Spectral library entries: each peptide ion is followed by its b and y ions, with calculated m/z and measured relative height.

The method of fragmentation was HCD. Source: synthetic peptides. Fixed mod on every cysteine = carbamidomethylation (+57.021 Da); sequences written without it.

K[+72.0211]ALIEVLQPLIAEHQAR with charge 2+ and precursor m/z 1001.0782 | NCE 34
175.119	5 [y1+];
246.156	2 [y2+];
272.160	31 [b2+];
374.215	3 [y3+];
385.245	69 [b3+];
469.264	2 [y8++];
498.329	10 [b4+];
511.274	15 [y4+];
517.791	1 [y9++];
627.371	8 [b5+];
640.316	5 [y5+];
681.424	2 [b12++];
711.353	14 [y6+];
726.440	9 [b6+];
824.437	5 [y7+];
839.524	2 [b7+];
937.521	3 [y8+];
967.582	1 [b8+];
1034.574	100 [y9+];
1162.633	33 [y10+];
1275.717	40 [y11+];
1374.785	20 [y12+];
1503.828	23 [y13+];
1616.912	9 [y14+];
1729.996	3 [y15+]

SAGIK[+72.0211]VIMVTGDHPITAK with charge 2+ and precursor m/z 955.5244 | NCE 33
147.113	9 [y1+];
159.076	10 [b2+];
216.098	46 [b3+];
218.150	11 [y2+];
319.198	19 [y3+];
329.182	29 [b4+];
432.282	6 [y4+];
529.298	33 [b5+];
529.334	69 [y5+];
628.366	29 [b6+];
666.393	52 [y6+];
741.451	12 [b7+];
781.420	9 [y7+];
791.437	6 [y14++];
838.442	24 [y8+];
939.489	56 [y9+];
1038.558	43 [y10+];
1169.598	88 [y11+];
1282.682	100 [y12+];
1381.751	59 [y13+];
1581.867	20 [y14+]

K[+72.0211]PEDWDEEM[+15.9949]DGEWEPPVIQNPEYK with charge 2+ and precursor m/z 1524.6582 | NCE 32
147.113	3 [y1+];
298.176	5 [b2+];
310.176	16 [y2+];
427.219	9 [b3+];
439.219	2 [y3+];
536.271	35 [y4+];
542.246	10 [b4+];
650.314	25 [y5+];
728.325	5 [b5+];
778.373	21 [y6+];
843.352	15 [b6+];
843.412	1 [y14++];
891.457	24 [y7+];
972.395	4 [b7+];
990.525	1 [y8+];
1087.578	9 [y9+];
1101.437	4 [b8+];
1184.631	100 [y10+];
1248.473	3 [b9+];
1313.674	13 [y11+];
1363.500	6 [b10+];
1424.600	1 [y23++];
1499.753	7 [y12+];
1549.563	7 [b12+];
1628.796	1 [y13+];
1685.817	6 [y14+];
1735.643	3 [b13+];
1800.844	2 [y15+];
1864.685	12 [b14+]

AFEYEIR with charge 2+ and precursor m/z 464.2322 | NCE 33
175.119	23 [y1+];
219.113	23 [b2+];
288.203	41 [y2+];
290.658	1 [y4++];
348.155	2 [b3+];
417.246	13 [y3+];
428.714	1 [y6++];
580.309	62 [y4+];
709.352	100 [y5+];
856.420	9 [y6+]

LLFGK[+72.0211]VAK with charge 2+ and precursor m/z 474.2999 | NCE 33
147.113	8 [y1+];
218.150	11 [y2+];
227.175	23 [b2+];
317.218	16 [y3+];
361.216	4 [y6++];
517.334	6 [y4+];
574.356	23 [y5+];
721.424	100 [y6+];
801.487	2 [b7+];
834.508	19 [y7+]

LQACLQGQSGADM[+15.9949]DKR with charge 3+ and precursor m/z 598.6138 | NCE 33
175.119	23 [y1+];
242.150	100 [b2+];
283.142	4 [y4++];
303.214	78 [y2+];
313.187	17 [b3+];
340.655	2 [y5++];
376.174	2 [y6++];
404.685	6 [y7++];
418.241	6 [y3+];
448.201	12 [y8++];
473.218	4 [b4+];
512.230	3 [y9++];
540.741	23 [y10++];
565.276	17 [y4+];
604.770	16 [y11++];
661.312	26 [y12++];
680.303	14 [y5+];
751.340	10 [y6+];
771.382	2 [b7+];
808.362	37 [y7+];
895.394	61 [y8+];
1023.452	12 [y9+];
1080.474	65 [y10+];
1208.532	20 [y11+];
1321.616	9 [y12+]

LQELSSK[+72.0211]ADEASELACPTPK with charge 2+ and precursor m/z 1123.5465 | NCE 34
147.113	14 [y1+];
242.150	100 [b2+];
244.166	78 [y2+];
345.213	14 [y3+];
371.193	86 [b3+];
442.266	51 [y4+]

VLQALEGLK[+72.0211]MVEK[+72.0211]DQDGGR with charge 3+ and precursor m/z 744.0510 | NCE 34
175.119	100 [y1+];
213.160	22 [b2+];
289.162	22 [y3+];
341.218	18 [b3+];
412.255	13 [b4+];
532.247	21 [y5+];
578.326	10 [b10++];
647.274	17 [y6+];
847.390	23 [y7+];
976.433	46 [y8+];
1075.501	26 [y9+];
1206.542	25 [y10+]

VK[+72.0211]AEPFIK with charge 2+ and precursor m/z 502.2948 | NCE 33
147.113	50 [y1+];
260.197	38 [y2+];
300.192	39 [b2+];
371.229	13 [b3+];
407.265	7 [y3+];
452.761	22 [y7++];
500.271	14 [b4+];
504.318	100 [y4+];
597.324	5 [b5+];
633.361	13 [y5+];
704.398	100 [y6+];
744.393	8 [b6+];
904.514	48 [y7+]

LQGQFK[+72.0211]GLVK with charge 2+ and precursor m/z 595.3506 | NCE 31
147.113	56 [y1+];
242.150	76 [b2+];
246.181	10 [y2+];
299.171	8 [b3+];
359.265	9 [y3+];
416.287	39 [y4+];
427.230	10 [b4+];
446.269	5 [y7++];
538.809	2 [y9++];
616.403	15 [y5+];
763.471	33 [y6+];
891.530	7 [y7+];
948.551	100 [y8+];
1076.610	6 [y9+]

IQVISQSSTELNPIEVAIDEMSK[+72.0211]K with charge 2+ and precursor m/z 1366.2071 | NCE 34
242.150	100 [b2+];
341.218	59 [b3+];
347.229	26 [y2+];
434.261	29 [y3+];
565.301	21 [y4+];
694.344	24 [y5+];
809.371	19 [y6+];
993.492	34 [y8+];
1092.561	23 [y9+];
1431.740	41 [y12+]